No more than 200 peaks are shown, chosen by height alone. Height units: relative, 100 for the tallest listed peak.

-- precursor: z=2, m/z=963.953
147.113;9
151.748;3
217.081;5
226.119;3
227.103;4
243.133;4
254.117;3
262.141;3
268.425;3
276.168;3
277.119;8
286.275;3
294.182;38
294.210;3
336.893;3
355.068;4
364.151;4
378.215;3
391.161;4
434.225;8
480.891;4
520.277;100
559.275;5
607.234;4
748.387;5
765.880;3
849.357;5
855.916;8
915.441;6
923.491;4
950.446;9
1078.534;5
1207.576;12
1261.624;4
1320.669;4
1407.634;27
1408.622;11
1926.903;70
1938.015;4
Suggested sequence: TDFENLEKSDLDPEFK (99%)
Mods: none | Calculated monoisotopic mass: 1925.8895 Da | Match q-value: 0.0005 | From protein: Thiol-disulfide isomerase or thioredoxin (SAMN05444388_101701, A0A1M5H5D7) | Species: Flavobacterium johnsoniae | Order taken from the database: T1-D2, E4-N5, S9-D10, L11-D12, P13-E14
Peak identities:
  147.113 y1
  217.081 b2
  227.103 internal PE
  243.133 internal LE
  277.119 internal FE
  294.182 y2
  364.151 b3
  391.161 internal FEN
  520.277 y4
  607.234 b5
  748.387 y6
  849.357 b7
  855.916 y14++
  950.446 y8
  1078.534 y9
  1207.576 y10
  1320.669 y11
  1407.634 b12
  1926.903 p

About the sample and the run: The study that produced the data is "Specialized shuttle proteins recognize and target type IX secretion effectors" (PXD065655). The sample comes from Flavobacterium johnsoniae. The sample: strain: CJ1827 (streptomycin-resistant derivative of ATCC 17061); material: cell lysate; medium: Casitone Yeast Extract (CYE); extract: anti-GFP co-immunoprecipitation after DSSO cross-linking. The enzyme used for digestion was trypsin. Instrument for these spectra: Q Exactive Plus. Peaks come from MaxQuant's processed lists, in which most multiply charged fragments are given as 1+.